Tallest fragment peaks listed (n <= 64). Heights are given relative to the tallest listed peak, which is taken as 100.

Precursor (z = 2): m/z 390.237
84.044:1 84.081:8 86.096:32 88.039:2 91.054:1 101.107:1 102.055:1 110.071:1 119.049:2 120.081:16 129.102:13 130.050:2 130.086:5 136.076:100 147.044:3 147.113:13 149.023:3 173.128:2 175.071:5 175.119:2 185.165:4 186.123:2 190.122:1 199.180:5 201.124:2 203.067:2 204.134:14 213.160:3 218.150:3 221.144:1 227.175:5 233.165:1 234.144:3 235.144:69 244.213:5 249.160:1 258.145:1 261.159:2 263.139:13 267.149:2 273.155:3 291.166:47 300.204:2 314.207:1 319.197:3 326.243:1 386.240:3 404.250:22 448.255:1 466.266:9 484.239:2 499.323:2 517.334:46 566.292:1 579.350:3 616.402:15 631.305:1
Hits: {"YVILSGK": 0.99}
Modified residues: none
Monoisotopic mass: 778.4589 Da
Intensity explained: 84%
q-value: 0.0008
Precursor neutral mass: 778.459 Da
Order taken from the database: none
Fragment matches:
- Imm-K-NH3, 84.081
- Imm-L/I, 86.096
- Imm-K, 101.107
- y1-H2O, 129.102
- y1-NH3, 130.086
- Imm-Y, 136.076
- y1, 147.113
- int LS-CO, 173.128
- int VI-CO, 185.165
- y2-H2O, 186.123
- int IL-CO, 199.180
- int LS, 201.124
- y2, 204.134
- int VI, 213.160
- int IL, 227.175
- a2, 235.144
- int LSG, 258.145
- b2, 263.139
- y3-H2O, 273.155
- y3, 291.166
- int ILS, 314.207
- int VIL, 326.243
- y4-H2O, 386.240
- y4, 404.250
- y5-H2O, 499.323
- y5, 517.334
- y6, 616.402

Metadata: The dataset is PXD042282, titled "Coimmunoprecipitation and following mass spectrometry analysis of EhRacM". Source species: Entamoeba histolytica HM-1:IMSS. Sample details: strain: HM-1:IMSS; material: trophozoites; genotype: HA-EhRacM overexpression; treatment: DSP crosslinking; medium: BIS medium; extract: anti-HA co-immunoprecipitation eluate. Protease used: trypsin. Instrument = Orbitrap Fusion Lumos.